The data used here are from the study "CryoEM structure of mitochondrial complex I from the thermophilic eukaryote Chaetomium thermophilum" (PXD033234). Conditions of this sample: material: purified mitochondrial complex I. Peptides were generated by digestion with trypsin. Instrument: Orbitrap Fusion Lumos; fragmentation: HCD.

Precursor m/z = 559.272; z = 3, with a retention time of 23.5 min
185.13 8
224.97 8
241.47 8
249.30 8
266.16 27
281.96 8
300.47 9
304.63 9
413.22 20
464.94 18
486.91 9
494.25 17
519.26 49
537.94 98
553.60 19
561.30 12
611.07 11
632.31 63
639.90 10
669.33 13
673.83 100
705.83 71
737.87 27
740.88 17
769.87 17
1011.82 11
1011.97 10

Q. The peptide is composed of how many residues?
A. Number of residues: 13.

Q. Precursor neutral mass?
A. 1674.794 Da. Working: subtract the proton mass 1.00728 from the m/z, then multiply by 3.

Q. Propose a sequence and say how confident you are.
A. HKM(ox)PEPDRFYPSR (almost certain)

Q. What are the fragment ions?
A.
- 669.33: y5
- 413.22: y6(2+)
- 519.26: y8(2+)
- 632.31: y10(2+)
- 705.83: y11(2+)
- 769.87: y12(2+)
- 266.16: b2
- 673.83: y11-CH4SO(2+)
- 737.87: y12-CH4SO(2+)
- 537.94: precursor-CH4SO(3+)
- 553.60: precursor-NH3(3+)

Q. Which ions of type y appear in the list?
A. y5, y6, y8, y10, y11 and y12.

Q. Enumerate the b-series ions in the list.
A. b2.

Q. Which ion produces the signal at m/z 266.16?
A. Assignment for m/z 266.16: b2, i.e. the first 2 residues (HK), charge 1+.

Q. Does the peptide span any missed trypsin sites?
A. The sequence shows 2: after K2 and R8.